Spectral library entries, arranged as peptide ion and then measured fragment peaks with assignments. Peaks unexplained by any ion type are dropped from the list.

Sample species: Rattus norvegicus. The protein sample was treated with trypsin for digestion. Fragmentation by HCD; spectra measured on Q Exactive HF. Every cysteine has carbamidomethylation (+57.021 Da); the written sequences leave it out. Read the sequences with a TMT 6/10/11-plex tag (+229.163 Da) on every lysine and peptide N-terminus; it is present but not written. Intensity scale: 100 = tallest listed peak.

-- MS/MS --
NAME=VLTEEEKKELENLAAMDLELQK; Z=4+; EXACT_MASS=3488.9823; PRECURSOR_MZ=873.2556
#mass,Abund (%),ion
104.053,3,immonium M
197.129,2,internal LT-H2O
215.139,3,internal LT
230.170,16,whole tag
242.150,3,internal LQ
243.134,4,internal EL
252.671,4,y2^2+
309.213,6,y3^2+
329.238,5,b1
358.161,2,internal DLE
376.276,57,y1
486.326,3,y2-H2O
487.309,11,y2-NH3
504.335,75,y2
592.023,5,b9^3+
617.419,63,y3
629.720,4,b10^3+
672.414,3,b4
672.733,9,b11^3+
710.749,15,b12^3+
728.454,4,y4-H2O
729.442,3,y4-NH3
746.462,46,y4
748.445,32,b13^3+
772.122,53,b14^3+
795.801,67,b15^3+
801.454,3,b5
839.483,18,b16^3+
859.549,20,y5
868.757,13,precursor-H2O^4+
869.005,26,precursor-NH3^4+
869.253,27,precursor-NH3^4+ isotope
877.827,100,b17^3+
887.528,2,b9^2+
915.524,29,b18^3+
930.502,3,b6
958.535,60,b19^3+
974.573,23,y6
996.232,13,b20^3+
1008.599,4,b11^2+
1038.910,5,b21^3+
1054.587,4,y21^3+
1065.615,5,b12^2+
1087.613,3,y7-H2O
1105.614,14,y7
1122.159,6,b13^2+
1157.683,10,b14^2+
1176.650,13,y8
1193.200,10,b15^2+
1247.689,7,y9
1258.721,3,b16^2+
1316.233,9,b17^2+
1372.759,3,b18^2+
1437.311,5,b19^2+
P(correct): 99%

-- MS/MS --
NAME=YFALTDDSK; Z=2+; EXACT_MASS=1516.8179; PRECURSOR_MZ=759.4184
#mass,Abund (%),ion
120.081,9,immonium F
136.076,12,immonium Y
230.171,100,whole tag
365.239,9,a1
376.276,39,y1
393.233,30,b1
463.309,44,y2
512.310,4,a2
540.304,16,b2
578.337,18,y3
611.341,17,b3
693.365,8,y4
724.430,13,b4
750.413,13,precursor-H2O^2+
794.410,15,y5
825.461,4,b5
907.498,10,y6
940.493,11,b6
978.526,13,y7
1055.526,20,b7
1125.602,15,y8
P(correct): 99%